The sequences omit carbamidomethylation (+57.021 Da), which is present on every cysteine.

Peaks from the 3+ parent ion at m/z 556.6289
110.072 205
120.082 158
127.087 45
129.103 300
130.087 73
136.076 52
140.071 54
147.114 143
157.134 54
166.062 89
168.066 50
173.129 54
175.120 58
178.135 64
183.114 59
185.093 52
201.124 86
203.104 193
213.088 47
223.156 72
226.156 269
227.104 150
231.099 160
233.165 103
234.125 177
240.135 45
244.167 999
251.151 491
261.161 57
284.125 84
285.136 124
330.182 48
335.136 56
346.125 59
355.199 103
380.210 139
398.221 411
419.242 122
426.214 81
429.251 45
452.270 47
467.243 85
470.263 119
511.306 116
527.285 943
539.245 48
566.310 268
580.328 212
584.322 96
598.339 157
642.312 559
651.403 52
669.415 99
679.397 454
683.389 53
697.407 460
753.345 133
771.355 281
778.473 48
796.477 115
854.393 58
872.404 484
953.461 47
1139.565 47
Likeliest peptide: LHFLSVVTEDGPEPK, probability 0.99
Molecular formula: C76H118N18O24
Precursor mass error: +4.9 ppm
Bonds covered: 12 of 14
Measured neutral mass: 1666.865 Da
Peak identities: 147.114 [y1], 244.167 [y2], 470.263 [y4], 527.285 [y5], 642.312 [y6], 771.355 [y7], 872.404 [y8], 251.151 [b2], 398.221 [b3], 511.306 [b4], 598.339 [b5], 697.407 [b6], 796.477 [b7], 129.103 [y1-H2O], 130.087 [y1-NH3], 226.156 [y2-H2O], 355.199 [y3-H2O], 753.345 [y7-H2O], 854.393 [y8-H2O], 953.461 [y9-H2O], 1139.565 [y11-H2O], 380.210 [b3-H2O], 580.328 [b5-H2O], 679.397 [b6-H2O], 778.473 [b7-H2O], 223.156 [a2], 669.415 [a6], 173.129 [int(LS-CO)], 183.114 [int(LS-H2O)], 201.124 [int(LS)], 203.104 [int(TE-CO)], 213.088 [int(TE-H2O)], 227.104 [int(PE)], 231.099 [int(TE)], 233.165 [int(FL-CO)], 261.161 [int(FL)], 284.125 [int(GPE)], 285.136 [int(HF)], 346.125 [int(TED)], 110.072 [H immonium], 120.082 [F immonium]

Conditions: The origin of the sample is Homo sapiens. Fragmentation was carried out by HCD.